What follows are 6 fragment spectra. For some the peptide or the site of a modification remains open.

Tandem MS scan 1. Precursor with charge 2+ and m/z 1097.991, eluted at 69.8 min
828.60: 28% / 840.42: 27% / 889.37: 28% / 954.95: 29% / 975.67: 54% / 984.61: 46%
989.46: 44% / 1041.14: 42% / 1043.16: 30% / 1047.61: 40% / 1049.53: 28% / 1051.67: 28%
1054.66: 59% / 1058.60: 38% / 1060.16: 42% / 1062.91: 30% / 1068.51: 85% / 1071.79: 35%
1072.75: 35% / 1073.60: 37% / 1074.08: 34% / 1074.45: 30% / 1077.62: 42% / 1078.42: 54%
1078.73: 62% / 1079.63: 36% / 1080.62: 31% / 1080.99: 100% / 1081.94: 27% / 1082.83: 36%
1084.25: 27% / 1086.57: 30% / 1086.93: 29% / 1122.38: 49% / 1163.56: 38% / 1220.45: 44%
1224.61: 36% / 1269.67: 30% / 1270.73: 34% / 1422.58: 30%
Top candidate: MSNYDTDVFM[Oxidation]PIFDDIQK 0.60
Annotated peaks: y8 = 975.67, y9 = 1122.38, b10 = 1220.45, b9 = 1073.60, y10 = 1269.67

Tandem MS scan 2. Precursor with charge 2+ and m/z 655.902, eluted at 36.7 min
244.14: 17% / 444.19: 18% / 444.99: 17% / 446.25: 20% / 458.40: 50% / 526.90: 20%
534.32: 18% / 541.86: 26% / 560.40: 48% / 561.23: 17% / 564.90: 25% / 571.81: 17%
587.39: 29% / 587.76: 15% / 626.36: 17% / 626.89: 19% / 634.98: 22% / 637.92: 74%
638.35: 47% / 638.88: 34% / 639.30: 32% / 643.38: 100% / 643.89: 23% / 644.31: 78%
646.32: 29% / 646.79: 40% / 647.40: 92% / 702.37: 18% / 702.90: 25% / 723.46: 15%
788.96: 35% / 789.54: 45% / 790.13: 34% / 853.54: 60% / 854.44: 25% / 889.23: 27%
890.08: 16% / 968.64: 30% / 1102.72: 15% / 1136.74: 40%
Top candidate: ILVANRGEIAVR 0.90
Formula: C57H103N19O16; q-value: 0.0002; Order not fixed by the main ion series: I1-G7, I9-V11
Annotated peaks: b8 = 853.54, y4 = 458.40, parent-H2O++ = 646.79, b11 = 1136.74, y9-NH3 = 968.64, y5 = 587.39, b8 isotope = 854.44, y6-H2O = 626.36

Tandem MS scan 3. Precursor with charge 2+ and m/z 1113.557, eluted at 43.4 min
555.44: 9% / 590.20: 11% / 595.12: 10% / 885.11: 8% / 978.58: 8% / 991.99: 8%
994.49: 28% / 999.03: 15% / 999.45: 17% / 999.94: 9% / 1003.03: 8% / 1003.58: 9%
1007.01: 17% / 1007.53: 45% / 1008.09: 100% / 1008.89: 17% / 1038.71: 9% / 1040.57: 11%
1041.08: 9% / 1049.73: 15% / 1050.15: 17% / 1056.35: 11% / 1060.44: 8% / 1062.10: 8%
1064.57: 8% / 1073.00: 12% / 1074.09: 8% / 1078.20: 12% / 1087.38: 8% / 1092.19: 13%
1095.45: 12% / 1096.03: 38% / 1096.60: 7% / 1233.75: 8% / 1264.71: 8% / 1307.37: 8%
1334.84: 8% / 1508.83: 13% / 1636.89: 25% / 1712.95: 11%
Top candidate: VIRDFMIQGGDFEKGNGTGGK 0.90
Formula: C96H152N28O31S; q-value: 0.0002; Order not fixed by the main ion series: V1-I2, R3-Q8, F12-E13, G15-G20
Annotated peaks: y19++ = 1007.53, y10 = 994.49, b14 = 1636.89, b13 = 1508.83, b20++ = 1040.57, y7 = 590.20, b8 = 1003.58, y11++ = 555.44, b9 = 1060.44

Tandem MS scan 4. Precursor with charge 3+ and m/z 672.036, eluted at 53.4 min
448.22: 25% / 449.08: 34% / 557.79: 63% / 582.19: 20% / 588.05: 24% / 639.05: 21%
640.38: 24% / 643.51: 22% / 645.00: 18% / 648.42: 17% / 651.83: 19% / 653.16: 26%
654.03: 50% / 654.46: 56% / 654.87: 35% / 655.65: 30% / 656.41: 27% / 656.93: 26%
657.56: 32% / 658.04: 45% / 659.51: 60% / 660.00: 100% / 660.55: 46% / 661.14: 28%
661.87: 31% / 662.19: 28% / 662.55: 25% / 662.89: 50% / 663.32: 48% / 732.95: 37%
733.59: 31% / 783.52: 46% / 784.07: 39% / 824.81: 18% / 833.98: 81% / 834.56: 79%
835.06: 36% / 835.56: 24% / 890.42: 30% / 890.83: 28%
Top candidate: FSITTFSPAGVAITSTGTKK 0.90
Formula: C91H148N22O29; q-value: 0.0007; Order not fixed by the main ion series: F1-S2, P8-K20
Annotated peaks: y17++ = 833.98, y14++ = 659.51, y16++ = 783.52, b7 = 784.07, y15++ = 732.95, b4 = 449.08, y18++ = 890.42

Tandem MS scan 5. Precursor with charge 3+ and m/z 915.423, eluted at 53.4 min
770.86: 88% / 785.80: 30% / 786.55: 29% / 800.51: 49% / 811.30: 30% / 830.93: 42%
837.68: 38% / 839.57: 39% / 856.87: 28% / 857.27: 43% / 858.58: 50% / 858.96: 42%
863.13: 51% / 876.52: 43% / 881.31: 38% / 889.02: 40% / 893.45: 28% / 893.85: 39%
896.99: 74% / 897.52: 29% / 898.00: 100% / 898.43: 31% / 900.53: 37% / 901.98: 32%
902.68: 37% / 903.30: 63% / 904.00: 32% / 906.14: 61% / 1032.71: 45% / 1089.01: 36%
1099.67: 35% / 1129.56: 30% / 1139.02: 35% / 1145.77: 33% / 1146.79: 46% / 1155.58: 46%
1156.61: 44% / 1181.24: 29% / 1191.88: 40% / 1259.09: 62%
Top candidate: EGNDLYM[Oxidation]EMKESGVINEQNLAESK 0.35; else EGNDLYM[Oxidation]EMKESGVINEQNIAESK 0.35; else EGNDLYMEM[Oxidation]KESGVINEQNLAESK 0.20
Annotated peaks for the first candidate: b14++ = 800.51, b15++ = 857.27, b21++ = 1191.88, y16++ = 889.02, b19++ = 1099.67, y10 = 1145.77

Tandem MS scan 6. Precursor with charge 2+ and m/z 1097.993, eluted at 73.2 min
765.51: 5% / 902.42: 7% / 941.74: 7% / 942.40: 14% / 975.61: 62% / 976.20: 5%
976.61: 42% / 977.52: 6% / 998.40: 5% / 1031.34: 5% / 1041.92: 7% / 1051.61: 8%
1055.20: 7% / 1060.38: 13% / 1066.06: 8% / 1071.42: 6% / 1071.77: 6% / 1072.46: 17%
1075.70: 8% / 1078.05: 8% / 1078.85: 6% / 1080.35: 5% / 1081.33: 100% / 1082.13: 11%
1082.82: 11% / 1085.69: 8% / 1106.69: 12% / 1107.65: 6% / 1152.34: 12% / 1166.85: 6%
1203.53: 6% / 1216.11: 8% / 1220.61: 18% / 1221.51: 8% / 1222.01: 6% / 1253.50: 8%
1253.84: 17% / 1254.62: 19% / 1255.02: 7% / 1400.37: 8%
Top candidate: M[Oxidation]SNYDTDVFMPIFDDIQK 0.60
Annotated peaks: y8 = 975.61, b10 = 1220.61, b9-NH3 = 1072.46, y10 = 1253.84, b8 = 942.40, y9 = 1106.69, b10 isotope = 1221.51, b9-H2O = 1071.42, b10-NH3 = 1203.53, y9 isotope = 1107.65, y6 = 765.51

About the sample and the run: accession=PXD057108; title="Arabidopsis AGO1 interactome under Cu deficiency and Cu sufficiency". Sample species: Arabidopsis thaliana. The proteins had been digested by trypsin. The peptide ions were fragmented by CID; the mass spectrometer was Orbitrap Fusion. Expect fragment mass errors of up to 0.5 m/z.